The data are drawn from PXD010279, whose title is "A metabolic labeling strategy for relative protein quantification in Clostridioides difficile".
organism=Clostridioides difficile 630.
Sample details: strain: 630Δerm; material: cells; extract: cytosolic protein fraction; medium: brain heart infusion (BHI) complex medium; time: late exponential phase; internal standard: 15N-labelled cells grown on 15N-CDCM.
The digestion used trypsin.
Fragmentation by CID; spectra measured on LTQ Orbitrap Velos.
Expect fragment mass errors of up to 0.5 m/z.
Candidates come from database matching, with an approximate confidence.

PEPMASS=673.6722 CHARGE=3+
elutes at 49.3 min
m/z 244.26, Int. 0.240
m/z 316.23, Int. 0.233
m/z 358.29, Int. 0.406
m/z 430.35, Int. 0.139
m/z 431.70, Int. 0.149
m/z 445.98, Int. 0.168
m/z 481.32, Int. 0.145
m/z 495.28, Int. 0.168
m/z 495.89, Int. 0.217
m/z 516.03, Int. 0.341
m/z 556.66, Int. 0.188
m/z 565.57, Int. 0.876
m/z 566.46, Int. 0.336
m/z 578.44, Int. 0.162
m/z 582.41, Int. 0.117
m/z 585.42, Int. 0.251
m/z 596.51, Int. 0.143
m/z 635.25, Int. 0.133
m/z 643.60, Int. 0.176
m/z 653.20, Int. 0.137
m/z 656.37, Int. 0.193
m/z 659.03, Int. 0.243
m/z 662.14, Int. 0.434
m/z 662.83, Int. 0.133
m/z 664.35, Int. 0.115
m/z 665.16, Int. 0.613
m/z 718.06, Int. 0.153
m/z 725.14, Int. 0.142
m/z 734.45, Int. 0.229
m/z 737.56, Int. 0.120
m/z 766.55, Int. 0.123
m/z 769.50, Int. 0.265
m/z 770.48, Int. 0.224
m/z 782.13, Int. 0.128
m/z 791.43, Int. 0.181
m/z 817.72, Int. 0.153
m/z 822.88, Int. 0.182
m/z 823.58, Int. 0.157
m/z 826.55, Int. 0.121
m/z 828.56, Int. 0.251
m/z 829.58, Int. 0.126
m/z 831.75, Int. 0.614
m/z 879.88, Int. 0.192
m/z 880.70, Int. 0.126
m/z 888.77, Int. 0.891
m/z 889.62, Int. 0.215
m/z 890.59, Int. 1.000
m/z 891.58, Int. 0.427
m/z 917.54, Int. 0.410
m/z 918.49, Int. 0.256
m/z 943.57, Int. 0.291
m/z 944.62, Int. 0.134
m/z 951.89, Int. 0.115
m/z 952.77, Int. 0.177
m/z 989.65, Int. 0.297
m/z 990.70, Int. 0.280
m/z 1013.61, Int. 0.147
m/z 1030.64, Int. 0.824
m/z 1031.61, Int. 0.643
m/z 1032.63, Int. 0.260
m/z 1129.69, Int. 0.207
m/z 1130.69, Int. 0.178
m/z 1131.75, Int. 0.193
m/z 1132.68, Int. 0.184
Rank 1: VDKDLYGVVSDNENINPK
Confidence in the match: very strong
PTMs: none | Mass error: -0.4 ppm | Intensity explained: 56% | Bonds covered: 10 of 17 | Organism: Clostridioides difficile | Precursor neutral mass: 2017.995 Da | Stretches of unproven order: V1-L5, N12-E13, N14-I15, P17-K18
Peak annotations: 244.26 (y2+), 358.29 (y3+), 430.35 (a4+), 445.98 (b8++), 495.28 (b9++), 516.03 (y9++), 565.57 (y10++), 585.42 (y5+), 596.51 (b11++), 643.60 (y12++), 718.06 (b13++), 725.14 (y13++), 734.45 (b6+), 791.43 (b7+), 828.56 (y7+), 829.58 (y7+ isotope), 831.75 (b15++), 888.77 (b16++), 890.59 (b8+), 891.58 (b8+ isotope), 943.57 (y8+), 944.62 (y8+ isotope), 989.65 (b9+), 1013.61 (y9-NH3+), 1030.64 (y9+), 1031.61 (y9+ isotope), 1129.69 (y10+), 1130.69 (y10+ isotope)